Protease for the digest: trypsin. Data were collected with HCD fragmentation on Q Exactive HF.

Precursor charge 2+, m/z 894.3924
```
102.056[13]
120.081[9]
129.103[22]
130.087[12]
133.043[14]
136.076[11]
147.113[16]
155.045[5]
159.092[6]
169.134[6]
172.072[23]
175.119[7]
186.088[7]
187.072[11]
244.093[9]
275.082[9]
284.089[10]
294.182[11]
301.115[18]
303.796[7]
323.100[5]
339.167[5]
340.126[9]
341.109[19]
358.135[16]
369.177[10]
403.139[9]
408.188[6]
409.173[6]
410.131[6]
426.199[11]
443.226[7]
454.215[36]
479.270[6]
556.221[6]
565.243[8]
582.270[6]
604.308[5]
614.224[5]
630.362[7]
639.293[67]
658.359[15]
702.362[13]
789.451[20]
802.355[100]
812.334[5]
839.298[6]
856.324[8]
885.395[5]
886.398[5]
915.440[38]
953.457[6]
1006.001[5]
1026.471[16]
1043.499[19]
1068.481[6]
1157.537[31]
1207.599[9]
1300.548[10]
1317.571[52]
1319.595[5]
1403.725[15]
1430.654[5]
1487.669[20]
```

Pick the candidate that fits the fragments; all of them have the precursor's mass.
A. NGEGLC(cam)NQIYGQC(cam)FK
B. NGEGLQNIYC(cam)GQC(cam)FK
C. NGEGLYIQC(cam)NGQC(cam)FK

A, that is, NGEGLC(cam)NQIYGQC(cam)FK. Per candidate, the matched b and y ions number 15 for A, 11 for B and 11 for C.

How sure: fairly high
Ions assigned:
- 147.113: y1
- 294.182: y2
- 454.215: y3
- 582.270: y4
- 639.293: y5
- 802.355: y6
- 915.440: y7
- 1043.499: y8
- 1157.537: y9
- 1317.571: y10
- 1430.654: y11
- 1487.669: y12
- 172.072: b2
- 301.115: b3
- 358.135: b4
- 129.103: y1-H2O
- 130.087: y1-NH3
- 565.243: y4-NH3
- 1026.471: y8-NH3
- 1300.548: y10-NH3
- 155.045: b2-NH3
- 284.089: b3-NH3
- 340.126: b4-H2O
- 341.109: b4-NH3
- 614.224: b6-NH3
- 856.324: b8-NH3
- 885.395: parent-H2O++
- 186.088: internal-GQ
- 187.072: internal-GE
- 244.093: internal-GEG
- 275.082: internal-C(cam)N
- 403.139: internal-C(cam)NQ
- 102.056: immonium E
- 120.081: immonium F
- 133.043: immonium C(cam)
- 136.076: immonium Y